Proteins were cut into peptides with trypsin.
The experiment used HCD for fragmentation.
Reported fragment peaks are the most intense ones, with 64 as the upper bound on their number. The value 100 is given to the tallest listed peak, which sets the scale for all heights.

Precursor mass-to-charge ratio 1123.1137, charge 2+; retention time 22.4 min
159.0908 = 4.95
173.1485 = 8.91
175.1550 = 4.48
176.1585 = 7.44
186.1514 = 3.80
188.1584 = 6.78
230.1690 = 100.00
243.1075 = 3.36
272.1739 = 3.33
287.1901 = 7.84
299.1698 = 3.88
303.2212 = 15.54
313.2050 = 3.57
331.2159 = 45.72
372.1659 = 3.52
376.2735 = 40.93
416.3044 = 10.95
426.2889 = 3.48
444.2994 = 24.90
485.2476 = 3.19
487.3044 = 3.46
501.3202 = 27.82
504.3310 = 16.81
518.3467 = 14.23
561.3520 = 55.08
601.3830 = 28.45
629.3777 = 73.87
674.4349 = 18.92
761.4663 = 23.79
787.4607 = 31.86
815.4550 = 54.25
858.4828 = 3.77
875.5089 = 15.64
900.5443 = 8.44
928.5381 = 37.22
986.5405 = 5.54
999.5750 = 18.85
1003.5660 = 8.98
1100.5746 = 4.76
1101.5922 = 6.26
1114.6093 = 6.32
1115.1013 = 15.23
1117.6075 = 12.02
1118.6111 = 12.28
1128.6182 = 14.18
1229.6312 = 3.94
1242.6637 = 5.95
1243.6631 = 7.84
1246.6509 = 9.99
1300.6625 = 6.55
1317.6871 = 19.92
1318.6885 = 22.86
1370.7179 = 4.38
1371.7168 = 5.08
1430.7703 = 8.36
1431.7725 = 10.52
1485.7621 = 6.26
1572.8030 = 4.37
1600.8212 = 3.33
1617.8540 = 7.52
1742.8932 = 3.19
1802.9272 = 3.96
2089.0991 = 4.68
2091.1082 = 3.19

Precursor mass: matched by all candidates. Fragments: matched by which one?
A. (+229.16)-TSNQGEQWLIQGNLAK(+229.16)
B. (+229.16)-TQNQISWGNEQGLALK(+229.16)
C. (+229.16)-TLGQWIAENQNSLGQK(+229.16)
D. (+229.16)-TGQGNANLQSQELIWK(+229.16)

C, i.e. (+229.16)-TLGQWIAENQNSLGQK(+229.16).

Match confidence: very strong
Peak annotations: 376.2735 = y1, 504.3310 = y2, 561.3520 = y3, 674.4349 = y4, 761.4663 = y5, 875.5089 = y6, 1003.5660 = y7, 1117.6075 = y8, 1246.6509 = y9, 1317.6871 = y10, 1430.7703 = y11, 331.2159 = b1, 444.2994 = b2, 501.3202 = b3, 629.3777 = b4, 815.4550 = b5, 928.5381 = b6, 999.5750 = b7, 1128.6182 = b8, 1242.6637 = b9, 1370.7179 = b10, 487.3044 = y2-NH3, 858.4828 = y6-NH3, 986.5405 = y7-NH3, 1100.5746 = y8-NH3, 1229.6312 = y9-NH3, 1300.6625 = y10-NH3, 426.2889 = b2-H2O, 303.2212 = a1, 416.3044 = a2, 601.3830 = a4, 787.4607 = a5, 900.5443 = a6, 1114.6093 = prec-NH3++, 243.1075 = internal NQ, 299.1698 = internal LGQ, 372.1659 = internal GQW, 485.2476 = internal LGQW, 159.0908 = immonium W, 230.1690 = intact tag, 1115.1013 = prec-NH3++ M+1, 1118.6111 = y8 M+1, 1243.6631 = b9 M+1, 1318.6885 = y10 M+1, 1371.7168 = b10 M+1, 1431.7725 = y11 M+1